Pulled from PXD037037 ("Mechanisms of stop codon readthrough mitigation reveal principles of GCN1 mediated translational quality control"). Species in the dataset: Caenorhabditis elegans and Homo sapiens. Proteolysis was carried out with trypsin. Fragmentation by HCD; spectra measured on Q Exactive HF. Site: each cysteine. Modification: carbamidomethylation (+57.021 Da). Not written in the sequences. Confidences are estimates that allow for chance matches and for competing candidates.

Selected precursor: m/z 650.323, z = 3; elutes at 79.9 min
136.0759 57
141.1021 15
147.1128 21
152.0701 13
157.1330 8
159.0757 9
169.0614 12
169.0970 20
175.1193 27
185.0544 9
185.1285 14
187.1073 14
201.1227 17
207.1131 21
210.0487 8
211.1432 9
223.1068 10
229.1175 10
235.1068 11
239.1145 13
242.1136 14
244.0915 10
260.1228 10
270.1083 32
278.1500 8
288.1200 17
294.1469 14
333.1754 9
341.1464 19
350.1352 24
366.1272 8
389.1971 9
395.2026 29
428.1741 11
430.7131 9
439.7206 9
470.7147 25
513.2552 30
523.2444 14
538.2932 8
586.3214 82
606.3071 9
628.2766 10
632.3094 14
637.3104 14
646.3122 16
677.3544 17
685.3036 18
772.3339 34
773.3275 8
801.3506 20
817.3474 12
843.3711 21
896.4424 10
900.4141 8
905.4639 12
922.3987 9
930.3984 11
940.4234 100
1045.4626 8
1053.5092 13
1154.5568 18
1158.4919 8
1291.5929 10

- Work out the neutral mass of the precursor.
  1947.947 Da, the result of (m/z minus 1.00728) times 3.

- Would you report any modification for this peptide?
  Yes. To report: acetylation on the N-terminus.

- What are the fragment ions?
  y1+ +R 175.1193, y4+ +SNH 513.2552, y5+ +D 628.2766, y6+ +G 685.3036, y7+ +S 772.3339, y8+ +A 843.3711, y9+ +P 940.4234, y9++ 470.7147, y10+ +L 1053.5092, y11+ +T 1154.5568, y12++ +H 646.3122, b3+ +(+42.01)-SGT 288.1200, b9+ 896.4424, y12-H2O++ 637.3104, b2-H2O+ 169.0614, b3-H2O+ 270.1083, b4-H2O+ 341.1464, b5-H2O+ 428.1741, b8-H2O++ 389.1971, b9-H2O++ 439.7206, a2+ 159.0757, a3+ 260.1228, internal-PA-CO 141.1021, internal-PA 169.0970, internal-SL 201.1227, internal-LP 211.1432, internal-HT 239.1145

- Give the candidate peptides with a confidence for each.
  (+42.01)-SGTASLVHTLPASGDSNHR
Estimated confidence: almost certain

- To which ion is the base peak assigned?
  The peak at m/z 940.4234 is the ion y9+, which here means the last 9 residues (PASGDSNHR), charge 1+.

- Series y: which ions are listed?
  y1, y4, y5, y6, y7, y8, y9, y10, y11 and y12.

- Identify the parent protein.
  Transmembrane GTPase fzo-1 (fzo-1, Q23424, Caenorhabditis elegans), residues 2 to 20.